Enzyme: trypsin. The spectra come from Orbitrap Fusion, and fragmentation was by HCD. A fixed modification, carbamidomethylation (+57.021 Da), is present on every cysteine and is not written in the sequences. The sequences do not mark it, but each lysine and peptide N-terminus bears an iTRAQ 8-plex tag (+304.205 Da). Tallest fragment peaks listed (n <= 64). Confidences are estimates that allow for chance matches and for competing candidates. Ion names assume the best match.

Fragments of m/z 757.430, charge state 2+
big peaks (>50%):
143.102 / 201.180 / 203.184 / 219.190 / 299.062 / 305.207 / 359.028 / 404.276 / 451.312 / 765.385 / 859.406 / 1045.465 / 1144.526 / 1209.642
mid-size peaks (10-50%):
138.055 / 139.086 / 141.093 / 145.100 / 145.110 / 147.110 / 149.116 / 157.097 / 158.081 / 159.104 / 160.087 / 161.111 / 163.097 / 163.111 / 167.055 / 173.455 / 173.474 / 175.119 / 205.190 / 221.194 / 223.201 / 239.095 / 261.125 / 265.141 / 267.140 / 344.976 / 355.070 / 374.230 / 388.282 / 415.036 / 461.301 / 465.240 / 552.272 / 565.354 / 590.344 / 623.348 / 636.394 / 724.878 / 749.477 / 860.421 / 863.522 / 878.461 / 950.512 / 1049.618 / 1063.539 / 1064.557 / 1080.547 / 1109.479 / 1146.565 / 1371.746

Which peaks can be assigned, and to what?
451.312 is y1 +K | 565.354 is y2 +N | 636.394 is y3 +A | 749.477 is y4 +L | 863.522 is y5 +N | 1049.618 is y7 +SV | 465.240 is b1 +C | 552.272 is b2 +S | 765.385 is b4 +VN | 878.461 is b5 +L | 1063.539 is b7 +AN | 623.348 is a3

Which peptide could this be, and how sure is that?
  CSVNLANK (99%)

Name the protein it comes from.
Four and a half LIM domains protein 1 (F6PXR6), residues 299 to 306 (other genes whose proteins hold it: 1).

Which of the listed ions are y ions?
y1, y2, y3, y4, y5 and y7.

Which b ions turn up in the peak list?
b1, b2, b4, b5 and b7.